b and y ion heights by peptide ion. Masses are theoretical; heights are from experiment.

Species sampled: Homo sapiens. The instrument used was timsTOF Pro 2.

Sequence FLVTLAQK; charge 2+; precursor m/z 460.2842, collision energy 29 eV
275.171 11 y2
346.208 71 y3
360.228 57 b3
459.293 50 y4
461.276 49 b4
560.340 35 y5
659.409 100 y6

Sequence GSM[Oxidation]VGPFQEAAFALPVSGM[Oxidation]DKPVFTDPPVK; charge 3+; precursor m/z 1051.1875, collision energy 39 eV
292.096 30 b3
391.165 45 b4
440.287 66 y4
448.186 45 b5
767.385 56 y14^2
820.366 54 b8
865.445 100 y16^2
921.987 56 y17^2
949.408 23 b9
957.506 23 y18^2
1066.558 47 y20^2
1166.598 59 y22^2
1352.688 54 y25^2
1381.199 62 y26^2

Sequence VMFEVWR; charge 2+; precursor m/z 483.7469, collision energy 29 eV
361.198 52 y2
460.267 46 y3
589.309 55 y4
606.296 61 b5
736.378 100 y5
867.418 46 y6

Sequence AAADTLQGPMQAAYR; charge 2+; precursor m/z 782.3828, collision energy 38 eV
329.146 10 b4
338.182 11 y2
409.219 26 y3
430.193 10 b5
480.257 17 y4
543.277 12 b6
608.315 14 y5
671.336 20 b7
728.357 13 b8
739.356 6 y6
825.410 7 b9
836.408 10 y7
893.430 100 y8
956.451 8 b10
1021.488 19 y9
1084.509 9 b11
1134.572 8 y10
1235.620 9 y11
1350.647 6 y12
1421.684 2 y13

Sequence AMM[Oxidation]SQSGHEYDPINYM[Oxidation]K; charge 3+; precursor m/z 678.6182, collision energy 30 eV
294.148 18 y2
350.120 31 b3
391.199 37 y6^2
437.152 36 b4
457.212 21 y3
488.187 31 b9^2
565.211 20 b5
569.718 24 b10^2
571.254 24 y4
627.232 46 b11^2
675.758 43 b12^2
691.806 30 y11^2
735.322 25 y12^2
781.391 100 y6
799.351 40 y13^2
842.867 49 y14^2
896.418 7 y7
916.385 44 y15^2
975.366 19 b9
1059.482 16 y8
1138.429 24 b10
1253.456 16 b11

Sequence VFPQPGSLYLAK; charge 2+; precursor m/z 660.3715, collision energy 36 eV
247.144 46 b2
751.435 26 y7
848.488 100 y8
989.509 49 b9
1073.599 18 y10

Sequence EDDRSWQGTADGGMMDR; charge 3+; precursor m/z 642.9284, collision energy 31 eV
421.186 37 y3
552.227 100 y4
603.237 60 b5
609.248 41 y5
631.258 19 b11^2
666.270 73 y6
781.297 58 y7
789.316 55 b6
852.334 85 y8
917.375 34 b7
1010.403 28 y10